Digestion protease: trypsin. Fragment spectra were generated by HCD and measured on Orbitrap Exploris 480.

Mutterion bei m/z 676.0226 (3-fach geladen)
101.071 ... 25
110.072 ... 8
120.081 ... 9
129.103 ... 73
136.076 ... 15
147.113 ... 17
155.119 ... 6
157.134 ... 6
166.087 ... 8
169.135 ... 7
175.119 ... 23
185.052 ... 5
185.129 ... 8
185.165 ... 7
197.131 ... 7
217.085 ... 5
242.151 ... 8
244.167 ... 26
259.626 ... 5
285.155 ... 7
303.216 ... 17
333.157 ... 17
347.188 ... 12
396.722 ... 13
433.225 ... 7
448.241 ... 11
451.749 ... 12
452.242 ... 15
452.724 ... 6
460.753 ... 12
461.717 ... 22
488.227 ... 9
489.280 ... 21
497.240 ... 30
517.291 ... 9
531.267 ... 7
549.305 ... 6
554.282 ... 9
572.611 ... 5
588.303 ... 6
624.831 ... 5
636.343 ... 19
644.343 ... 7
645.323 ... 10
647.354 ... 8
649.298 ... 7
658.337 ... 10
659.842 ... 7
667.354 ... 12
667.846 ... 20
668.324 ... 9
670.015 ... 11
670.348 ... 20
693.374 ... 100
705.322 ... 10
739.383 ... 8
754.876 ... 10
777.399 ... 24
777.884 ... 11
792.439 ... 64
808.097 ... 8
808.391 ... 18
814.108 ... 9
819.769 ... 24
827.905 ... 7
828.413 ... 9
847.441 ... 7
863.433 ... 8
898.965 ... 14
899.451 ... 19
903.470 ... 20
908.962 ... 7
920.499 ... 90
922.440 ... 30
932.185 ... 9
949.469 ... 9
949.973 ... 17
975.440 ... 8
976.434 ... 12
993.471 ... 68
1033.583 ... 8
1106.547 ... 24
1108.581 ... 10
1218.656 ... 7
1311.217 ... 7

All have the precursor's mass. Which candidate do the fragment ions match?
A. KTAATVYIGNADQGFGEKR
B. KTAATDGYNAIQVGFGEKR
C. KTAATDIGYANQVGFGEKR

B fits best. The number of matched b and y ions is 12 for A, 27 for B and 18 for C.

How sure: 99%
Identified fragments: 693.374 is y6; 920.499 is y8; 993.471 is b10; 792.439 is y7; 497.240 is b10^2+; 922.440 is b9; 101.071 is Q immonium; 777.399 is y14^2+; 1106.547 is b11; 175.119 is y1; 461.717 is b9^2+; 489.280 is y4; 670.348 is parent-17^3+; 903.470 is y8-17; 636.343 is y5; 808.391 is b8; 949.973 is y18^2+ iso1; 303.216 is y2; 452.242 is y8-17^2+; 136.076 is Y immonium; 898.965 is y17^2+; 396.722 is y7^2+; 460.753 is y8^2+; 976.434 is b10-17; 347.188 is y6^2+; 451.749 is y8-18^2+; 667.354 is b13^2+; 670.015 is parent-18^3+; 658.337 is b13-18^2+; 645.323 is b7; 517.291 is y9^2+; 488.227 is b10-18^2+; 949.469 is y18^2+; 120.081 is F immonium; 828.413 is y15^2+ iso1; 1033.583 is y9; 863.433 is y16^2+; 975.440 is b10-18; 242.151 is int IQ; 185.129 is int AI; 285.155 is int QVG; 827.905 is y15^2+; 1218.656 is y11; 157.134 is int AI-28; 588.303 is b6; 217.085 is int TD